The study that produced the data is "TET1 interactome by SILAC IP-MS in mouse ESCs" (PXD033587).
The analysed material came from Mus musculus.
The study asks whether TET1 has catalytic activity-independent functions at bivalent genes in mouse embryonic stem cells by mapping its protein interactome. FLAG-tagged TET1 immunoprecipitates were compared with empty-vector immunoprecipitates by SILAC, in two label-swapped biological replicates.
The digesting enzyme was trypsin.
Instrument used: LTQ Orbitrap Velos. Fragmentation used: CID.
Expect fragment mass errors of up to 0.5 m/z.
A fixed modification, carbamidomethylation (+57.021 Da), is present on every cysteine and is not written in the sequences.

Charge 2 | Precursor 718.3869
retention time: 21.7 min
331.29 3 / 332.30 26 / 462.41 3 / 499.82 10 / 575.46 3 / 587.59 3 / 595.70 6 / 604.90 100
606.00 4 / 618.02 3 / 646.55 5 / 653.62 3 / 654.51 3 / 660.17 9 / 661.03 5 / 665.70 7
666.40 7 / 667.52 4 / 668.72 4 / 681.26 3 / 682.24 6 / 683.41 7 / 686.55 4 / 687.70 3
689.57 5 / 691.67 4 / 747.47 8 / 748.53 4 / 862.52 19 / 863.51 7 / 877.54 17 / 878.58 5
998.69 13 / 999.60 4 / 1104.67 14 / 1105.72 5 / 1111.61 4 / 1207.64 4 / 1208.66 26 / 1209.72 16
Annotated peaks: 332.30 (y2); 575.46 (y4); 646.55 (y5); 747.47 (y6); 862.52 (y7); 998.69 (y8); 499.82 (y8^2); 1111.61 (y9); 1208.66 (y10); 604.90 (y10^2); 689.57 (b6); 1104.67 (b10); 660.17 (y11-H2O^2); 748.53 (y6 isotope); 863.51 (y7 isotope); 999.60 (y8 isotope); 1105.72 (b10 isotope); 1209.72 (y10 isotope)
Putative peptide: VQPIK[+8.0142]DTAQDFR[+10.0083]
Probability: 99%
Modifications: a heavy SILAC label on K5 and a heavy SILAC label on R12
Elemental formula: C50[13C]12H100N12[15N]6O20
Calculated mass: 1434.7586 Da
Precursor error: +0.5 ppm
Explained intensity: 72%
Protein: E3 ubiquitin-protein ligase TRIM35 (Trim35, Q8C006)
Order not shown by the fragments: V1-Q2, Q9-D10, F11-R12